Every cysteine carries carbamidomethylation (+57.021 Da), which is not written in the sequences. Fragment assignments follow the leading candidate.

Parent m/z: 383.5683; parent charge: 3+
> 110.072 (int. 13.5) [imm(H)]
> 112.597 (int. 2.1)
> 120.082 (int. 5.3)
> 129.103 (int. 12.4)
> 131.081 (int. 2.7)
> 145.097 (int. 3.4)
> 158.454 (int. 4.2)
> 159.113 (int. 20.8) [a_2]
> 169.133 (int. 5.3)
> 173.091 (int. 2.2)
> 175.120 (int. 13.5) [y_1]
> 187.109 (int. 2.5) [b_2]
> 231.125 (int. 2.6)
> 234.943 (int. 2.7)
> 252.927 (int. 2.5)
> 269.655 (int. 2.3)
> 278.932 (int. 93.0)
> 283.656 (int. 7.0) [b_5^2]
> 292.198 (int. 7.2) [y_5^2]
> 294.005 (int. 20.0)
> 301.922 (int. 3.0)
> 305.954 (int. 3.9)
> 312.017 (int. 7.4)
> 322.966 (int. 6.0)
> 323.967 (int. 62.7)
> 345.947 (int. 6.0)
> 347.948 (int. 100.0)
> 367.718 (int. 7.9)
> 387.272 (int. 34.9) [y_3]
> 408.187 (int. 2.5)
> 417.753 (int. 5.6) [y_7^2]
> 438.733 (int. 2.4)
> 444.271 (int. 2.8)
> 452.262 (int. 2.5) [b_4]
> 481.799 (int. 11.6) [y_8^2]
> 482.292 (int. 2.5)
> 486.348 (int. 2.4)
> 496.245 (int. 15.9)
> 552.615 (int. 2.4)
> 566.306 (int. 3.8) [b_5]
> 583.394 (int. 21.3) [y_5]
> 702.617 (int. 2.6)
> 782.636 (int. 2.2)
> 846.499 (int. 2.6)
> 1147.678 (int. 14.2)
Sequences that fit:
- SVKHNPVLVR: almost certain, 99%
Modifications: none
Formula: C51H89N17O13
Calculated monoisotopic mass: 1147.6826 Da
From protein: Respiratory nitrate reductase 2 alpha chain (narZ, P19319)
Species: Escherichia coli
Observed mass: 1147.683 Da
Order taken from the database: S1-V2, P6-V7, L8-V9

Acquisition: The sample under study is from Escherichia coli. Experimental condition: strain: chi1488 (minicell-producing); material: minicells (cell poles); extract: anti-GFP pull-down of MS2-GFP-bound RNA, on-bead tryptic digest. The digestion used trypsin. What were the spectra measured on? Q Exactive Plus. Where isotope peaks gave a fragment's charge, it was converted to its singly charged m/z.